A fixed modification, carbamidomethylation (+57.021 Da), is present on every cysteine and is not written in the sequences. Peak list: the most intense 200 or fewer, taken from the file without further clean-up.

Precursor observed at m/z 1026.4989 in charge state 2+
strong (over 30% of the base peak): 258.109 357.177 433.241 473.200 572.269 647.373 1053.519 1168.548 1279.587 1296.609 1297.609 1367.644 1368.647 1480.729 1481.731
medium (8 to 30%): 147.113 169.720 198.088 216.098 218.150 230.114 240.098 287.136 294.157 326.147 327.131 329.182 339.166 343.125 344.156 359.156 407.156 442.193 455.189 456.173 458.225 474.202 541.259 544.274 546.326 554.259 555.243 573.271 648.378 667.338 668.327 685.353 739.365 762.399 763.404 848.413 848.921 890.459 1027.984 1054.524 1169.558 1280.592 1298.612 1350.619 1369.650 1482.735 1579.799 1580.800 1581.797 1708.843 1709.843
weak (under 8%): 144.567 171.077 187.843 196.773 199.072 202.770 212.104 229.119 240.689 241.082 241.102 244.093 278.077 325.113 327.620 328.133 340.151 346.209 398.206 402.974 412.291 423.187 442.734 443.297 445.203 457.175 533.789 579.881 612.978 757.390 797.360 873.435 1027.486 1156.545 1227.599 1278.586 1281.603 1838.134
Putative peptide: NTQEVLAQDYQDTLSQAK - 0.99
Modified residues: none
Theoretical neutral mass: 2050.9807 Da
Precursor mass error: +1.2 ppm
Intensity explained: 86%
Bonds covered: 16 of 17
Protein's organism: Dicentrarchus labrax
Assigned peaks:
147.11  y(1)
218.15  y(2)
346.21  y(3)
433.24  y(4)
546.33  y(5)
647.37  y(6)
762.40  y(7)
890.46  y(8)
1053.52  y(9)
1168.55  y(10)
1296.61  y(11)
1367.64  y(12)
1480.73  y(13)
1579.80  y(14)
1708.84  y(15)
216.10  b(2)
344.16  b(3)
473.20  b(4)
572.27  b(5)
685.35  b(6)
329.18  y(3)-NH3
873.44  y(8)-NH3
1278.59  y(11)-H2O
1279.59  y(11)-NH3
1350.62  y(12)-NH3
198.09  b(2)-H2O
199.07  b(2)-NH3
326.15  b(3)-H2O
327.13  b(3)-NH3
455.19  b(4)-H2O
456.17  b(4)-NH3
554.26  b(5)-H2O
555.24  b(5)-NH3
667.34  b(6)-H2O
668.33  b(6)-NH3
739.37  b(7)-NH3
445.20  a(4)
544.27  a(5)
212.10  internal TQ-H2O
229.12  internal EV
230.11  internal TQ
240.10  internal QE-H2O
244.09  internal QD
258.11  internal QE
287.14  internal SQA
339.17  internal QEV-H2O
357.18  internal QEV
359.16  internal TQE
407.16  internal QDY
458.23  internal TQEV
328.13  b(3)-NH3 13C
457.18  b(4)-NH3 13C
474.20  b(4) 13C
573.27  b(5) 13C
648.38  y(6) 13C
763.40  y(7) 13C
1054.52  y(9) 13C
1169.56  y(10) 13C
1280.59  y(11)-NH3 13C
1281.60  y(11)-NH3 13C2
1297.61  y(11) 13C
1298.61  y(11) 13C2
1368.65  y(12) 13C
1369.65  y(12) 13C2
1481.73  y(13) 13C
1482.74  y(13) 13C2
1580.80  y(14) 13C
1581.80  y(14) 13C2
1709.84  y(15) 13C

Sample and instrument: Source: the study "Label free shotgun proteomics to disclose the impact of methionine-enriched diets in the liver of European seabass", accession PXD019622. Species of origin: Dicentrarchus labrax. Sample conditions: material: liver; time: 85 days of feeding. The enzyme used for digestion was trypsin. The instrument was Q Exactive.